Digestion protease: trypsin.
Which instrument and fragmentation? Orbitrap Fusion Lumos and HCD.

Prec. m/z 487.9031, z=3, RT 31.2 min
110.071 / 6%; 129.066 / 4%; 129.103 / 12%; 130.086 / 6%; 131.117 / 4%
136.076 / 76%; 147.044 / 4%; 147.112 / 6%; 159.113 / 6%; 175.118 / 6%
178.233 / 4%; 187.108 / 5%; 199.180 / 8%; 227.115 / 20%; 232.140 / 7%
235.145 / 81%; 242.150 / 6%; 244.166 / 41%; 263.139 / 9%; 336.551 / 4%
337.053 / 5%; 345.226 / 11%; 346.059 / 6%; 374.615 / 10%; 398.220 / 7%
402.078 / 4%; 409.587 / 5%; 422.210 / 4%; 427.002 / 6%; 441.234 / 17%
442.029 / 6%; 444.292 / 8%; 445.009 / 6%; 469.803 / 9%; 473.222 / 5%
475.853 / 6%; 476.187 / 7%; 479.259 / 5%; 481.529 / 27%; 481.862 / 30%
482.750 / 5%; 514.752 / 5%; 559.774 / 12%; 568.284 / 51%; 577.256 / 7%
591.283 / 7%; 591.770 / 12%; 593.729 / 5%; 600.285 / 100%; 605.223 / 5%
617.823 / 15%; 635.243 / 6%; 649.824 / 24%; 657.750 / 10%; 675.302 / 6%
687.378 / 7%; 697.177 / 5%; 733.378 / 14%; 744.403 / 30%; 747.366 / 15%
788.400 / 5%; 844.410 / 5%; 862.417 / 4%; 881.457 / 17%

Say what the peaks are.
Imm-H 110.071
Imm-Y 136.076
y1 175.118
y2 232.140
a2 235.145
b2 263.139
y3 345.226
y8++ 441.234
y4 444.292
y9-CH4SO++ 482.750
y9++ 514.752
y11-CH4SO++ 568.284
y11-H2O++ 591.283
y11-NH3++ 591.770
y11++ 600.285
y12-CH4SO++ 617.823
y12++ 649.824
y6 687.378
y7 744.403
y8 881.457

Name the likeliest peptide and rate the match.
1. YVGNM(+15.99)HGNEVLGR, probability 0.99